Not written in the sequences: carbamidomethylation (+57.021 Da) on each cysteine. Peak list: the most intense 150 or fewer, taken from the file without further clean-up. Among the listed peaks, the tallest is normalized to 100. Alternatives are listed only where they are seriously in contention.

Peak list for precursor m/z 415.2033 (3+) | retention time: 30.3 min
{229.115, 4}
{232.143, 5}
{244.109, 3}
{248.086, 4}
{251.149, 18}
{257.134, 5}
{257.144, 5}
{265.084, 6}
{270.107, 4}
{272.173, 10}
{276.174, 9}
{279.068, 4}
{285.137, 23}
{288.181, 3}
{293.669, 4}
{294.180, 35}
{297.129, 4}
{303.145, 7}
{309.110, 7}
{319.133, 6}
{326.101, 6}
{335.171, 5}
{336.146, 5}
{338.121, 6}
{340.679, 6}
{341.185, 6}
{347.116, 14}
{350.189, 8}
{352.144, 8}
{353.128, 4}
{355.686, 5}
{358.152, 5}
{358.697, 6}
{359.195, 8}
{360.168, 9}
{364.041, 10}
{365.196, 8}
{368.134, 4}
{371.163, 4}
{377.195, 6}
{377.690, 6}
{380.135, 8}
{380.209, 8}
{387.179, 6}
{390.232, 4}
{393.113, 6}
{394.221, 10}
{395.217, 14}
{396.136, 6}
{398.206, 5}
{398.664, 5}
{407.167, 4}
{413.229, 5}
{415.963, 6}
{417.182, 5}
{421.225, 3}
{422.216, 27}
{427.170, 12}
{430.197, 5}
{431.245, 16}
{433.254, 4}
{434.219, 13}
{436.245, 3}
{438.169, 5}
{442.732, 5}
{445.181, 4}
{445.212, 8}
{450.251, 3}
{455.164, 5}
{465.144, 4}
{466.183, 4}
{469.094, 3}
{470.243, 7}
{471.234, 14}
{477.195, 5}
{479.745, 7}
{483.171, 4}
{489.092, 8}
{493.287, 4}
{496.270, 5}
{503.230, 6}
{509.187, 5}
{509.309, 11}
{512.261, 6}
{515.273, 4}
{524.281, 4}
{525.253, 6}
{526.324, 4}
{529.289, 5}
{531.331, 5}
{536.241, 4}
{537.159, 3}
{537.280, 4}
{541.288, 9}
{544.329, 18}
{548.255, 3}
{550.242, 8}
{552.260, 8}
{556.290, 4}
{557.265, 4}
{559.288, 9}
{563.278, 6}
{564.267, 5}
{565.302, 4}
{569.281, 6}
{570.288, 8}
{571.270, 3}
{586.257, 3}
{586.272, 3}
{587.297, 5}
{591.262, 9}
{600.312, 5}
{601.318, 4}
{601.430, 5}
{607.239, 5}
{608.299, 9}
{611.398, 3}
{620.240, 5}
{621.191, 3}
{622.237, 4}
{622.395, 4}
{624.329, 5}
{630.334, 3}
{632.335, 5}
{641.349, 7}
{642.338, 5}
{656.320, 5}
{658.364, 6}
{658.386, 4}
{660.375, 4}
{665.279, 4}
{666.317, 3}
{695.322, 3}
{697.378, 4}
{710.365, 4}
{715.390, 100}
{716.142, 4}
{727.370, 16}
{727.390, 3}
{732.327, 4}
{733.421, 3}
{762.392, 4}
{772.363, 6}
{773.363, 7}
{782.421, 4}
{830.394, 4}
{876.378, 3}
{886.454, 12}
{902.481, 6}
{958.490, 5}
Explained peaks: [(715.390, "y6"), (294.180, "y2"), (422.216, "GNLH internal"), (544.329, "y4"), (431.245, "y3"), (471.234, "y8-17(2+)"), (641.349, "y5-17"), (479.745, "y8(2+)"), (512.261, "NLHF internal"), (658.364, "y5"), (358.152, "WGN internal"), (413.229, "y3-18"), (958.490, "y8"), (442.732, "y7-17(2+)")]
Ranking:
1. GGNGGWGNLHFK: secure
Modified residues: none | Monoisotopic mass: 1242.5894 Da | Precursor mass error: -1.1 ppm | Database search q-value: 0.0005 | Species: Caulobacter vibrioides | Measured neutral mass: 1242.588 Da | Order not fixed by the main ion series: G1-G4, G5-W6, F11-K12

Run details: Organism of origin: Caulobacter vibrioides NA1000. Recorded for this sample: strain: NA1000; material: whole cells. Protease for the digest: trypsin. Acquired on timsTOF Pro.